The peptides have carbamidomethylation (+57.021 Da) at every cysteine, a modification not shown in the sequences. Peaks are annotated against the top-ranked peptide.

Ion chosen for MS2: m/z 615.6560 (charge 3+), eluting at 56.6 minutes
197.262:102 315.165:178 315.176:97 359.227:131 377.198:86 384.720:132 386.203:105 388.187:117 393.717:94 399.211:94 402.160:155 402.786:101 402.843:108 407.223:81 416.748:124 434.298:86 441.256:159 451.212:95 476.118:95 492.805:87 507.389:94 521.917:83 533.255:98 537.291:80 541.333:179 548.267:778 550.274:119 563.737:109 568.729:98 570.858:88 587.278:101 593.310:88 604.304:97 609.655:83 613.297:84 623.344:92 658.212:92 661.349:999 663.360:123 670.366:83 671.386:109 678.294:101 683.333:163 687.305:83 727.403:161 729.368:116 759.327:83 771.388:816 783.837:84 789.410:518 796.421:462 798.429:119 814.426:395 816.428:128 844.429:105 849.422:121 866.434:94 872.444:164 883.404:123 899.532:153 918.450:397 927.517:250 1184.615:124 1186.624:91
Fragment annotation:
315.165  y3-17
386.203  y7-18^2+
399.211  b8-17^2+
402.160  internal-TDQG
451.212  y8-17^2+
541.333  b5
548.267  y5
609.655  prec-18^3+
661.349  y6
670.366  b6
727.403  b7
771.388  y7-18
789.410  y7
796.421  b8-18
814.426  b8
866.434  y16^2+
918.450  y8
927.517  b9
1184.615  b11
Candidate: IADKLEGSIEQITDQGK (prob. 0.99)
Chemical formula: C78H133N21O30
Monoisotopic mass: 1843.9527 Da
Precursor error: -3.5 ppm
Explained intensity: 55%
Backbone bonds with an ion: 9 of 16
Order taken from the database: A2-L5, T13-K17

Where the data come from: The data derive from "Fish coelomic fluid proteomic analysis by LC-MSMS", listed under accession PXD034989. The digestion used trypsin. The mass spectrometer used for acquisition was timsTOF Pro.